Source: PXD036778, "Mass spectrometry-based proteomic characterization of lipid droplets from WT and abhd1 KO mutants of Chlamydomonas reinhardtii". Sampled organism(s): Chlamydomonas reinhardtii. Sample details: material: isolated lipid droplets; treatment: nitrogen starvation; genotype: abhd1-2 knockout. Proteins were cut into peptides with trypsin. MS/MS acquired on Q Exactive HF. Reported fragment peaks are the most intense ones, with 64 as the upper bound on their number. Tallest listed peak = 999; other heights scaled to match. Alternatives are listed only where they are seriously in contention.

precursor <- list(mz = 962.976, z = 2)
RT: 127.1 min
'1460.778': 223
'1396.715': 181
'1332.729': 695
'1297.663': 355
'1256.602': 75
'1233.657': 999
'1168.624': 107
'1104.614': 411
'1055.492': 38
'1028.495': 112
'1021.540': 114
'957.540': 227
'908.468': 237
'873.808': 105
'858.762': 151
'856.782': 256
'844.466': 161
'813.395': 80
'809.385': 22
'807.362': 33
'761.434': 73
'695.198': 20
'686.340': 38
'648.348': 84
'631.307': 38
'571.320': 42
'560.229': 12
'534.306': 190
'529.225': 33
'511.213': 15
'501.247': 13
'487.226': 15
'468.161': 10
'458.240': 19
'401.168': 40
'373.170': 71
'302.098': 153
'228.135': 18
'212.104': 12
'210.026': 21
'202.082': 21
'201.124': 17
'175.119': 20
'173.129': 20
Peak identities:
y(1) +R: 175.12
y(4) +PYV: 534.31
y(5) +N: 648.35
y(6) +L: 761.43
y(7) +M(ox): 908.47
y(8) +I: 1021.54
y(9) +F: 1168.62
y(10) +E: 1297.66
y(11) +V: 1396.72
b(3) +ADD: 302.10
b(4) +V: 401.17
b(5) +Q: 529.23
y(7)-CH4SO: 844.47
y(10)-CH4SO: 1233.66
y(11)-CH4SO: 1332.73
b(5)-H2O: 511.21
a(4): 373.17
Putative IDs:
* ADDVQVEFIM(ox)LNPYVR - 99%
Modified residues: oxidation on M10; Calculated monoisotopic mass: 1923.9400 Da; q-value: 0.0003; From protein: Dolichyl-diphosphooligosaccharide--protein glycosyltransferase 48 kDa subunit (CHLRE_14g614100v5, A0A2K3CXI7); Residues: 323-338; Organism: Chlamydomonas reinhardtii; Precursor neutral mass: 1923.937 Da